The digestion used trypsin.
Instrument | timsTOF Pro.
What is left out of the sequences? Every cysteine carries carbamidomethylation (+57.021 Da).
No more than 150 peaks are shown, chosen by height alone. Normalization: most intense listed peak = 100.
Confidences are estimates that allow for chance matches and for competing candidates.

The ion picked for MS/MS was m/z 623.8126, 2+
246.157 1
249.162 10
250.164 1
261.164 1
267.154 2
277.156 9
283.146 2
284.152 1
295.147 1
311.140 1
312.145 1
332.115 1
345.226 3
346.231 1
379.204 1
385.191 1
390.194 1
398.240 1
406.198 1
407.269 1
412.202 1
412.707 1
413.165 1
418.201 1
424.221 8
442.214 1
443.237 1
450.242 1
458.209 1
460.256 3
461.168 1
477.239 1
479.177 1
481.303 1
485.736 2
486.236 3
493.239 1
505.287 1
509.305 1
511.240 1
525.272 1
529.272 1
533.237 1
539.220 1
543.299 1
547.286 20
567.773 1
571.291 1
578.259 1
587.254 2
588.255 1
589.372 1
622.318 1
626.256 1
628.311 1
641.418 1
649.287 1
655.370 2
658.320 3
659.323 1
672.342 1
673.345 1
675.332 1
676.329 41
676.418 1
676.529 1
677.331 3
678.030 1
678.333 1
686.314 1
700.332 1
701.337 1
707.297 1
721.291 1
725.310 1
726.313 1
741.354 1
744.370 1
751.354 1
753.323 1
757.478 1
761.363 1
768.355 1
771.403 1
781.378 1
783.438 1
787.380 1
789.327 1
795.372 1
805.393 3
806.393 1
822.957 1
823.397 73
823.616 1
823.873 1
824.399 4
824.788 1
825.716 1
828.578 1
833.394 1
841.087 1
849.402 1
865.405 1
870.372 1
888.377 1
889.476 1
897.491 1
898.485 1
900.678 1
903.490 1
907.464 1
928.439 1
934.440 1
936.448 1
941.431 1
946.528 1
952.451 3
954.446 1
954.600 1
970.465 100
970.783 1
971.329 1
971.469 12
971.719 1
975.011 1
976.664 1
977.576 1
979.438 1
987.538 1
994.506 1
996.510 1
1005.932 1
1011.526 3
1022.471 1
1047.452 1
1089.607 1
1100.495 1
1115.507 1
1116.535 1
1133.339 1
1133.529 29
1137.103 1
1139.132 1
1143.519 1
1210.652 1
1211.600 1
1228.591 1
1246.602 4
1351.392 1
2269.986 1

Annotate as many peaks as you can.
y2 at 246.157 | y3 at 345.226 | y4 at 460.256 | y5 at 547.286 | y6 at 676.329 | y7 at 823.397 | y7++ at 412.202 | y8 at 970.465 | y8++ at 485.736 | y9 at 1133.529 | b2 at 277.156 | b3 at 424.221 | b4 at 571.291 | b5 at 700.332 | y5-H2O at 529.272 | y6-H2O at 658.320 | y7-H2O at 805.393 | y8-H2O at 952.451 | y9-H2O at 1115.507 | a2 at 249.162 | a4 at 543.299 | a5 at 672.342 | internal-YF-CO at 283.146 | internal-FF at 295.147 | internal-YF at 311.140 | internal-YFF at 458.209 | internal-FESD at 479.177 | internal-YFFE at 587.254 | a2 iso1 at 250.164 | internal-YF-CO iso1 at 284.152 | internal-YF iso1 at 312.145 | y3 iso1 at 346.231 | y7++ iso1 at 412.707 | internal-YFFE iso1 at 588.255 | y6-H2O iso1 at 659.323 | a5 iso1 at 673.345 | y6 iso1 at 677.331 | y6 iso2 at 678.333 | b5 iso1 at 701.337 | y7-H2O iso1 at 806.393 | y7 iso1 at 824.399 | y8 iso1 at 971.469

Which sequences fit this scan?
IYFFESDVAR, almost certain, 99%
Likely co-fragmented peptide: SFNNQFTFLK, 2+, precursor 623.32. Ions: y3 at 407.269 | y6 at 783.438 | y7 at 897.491 | y8 at 1011.526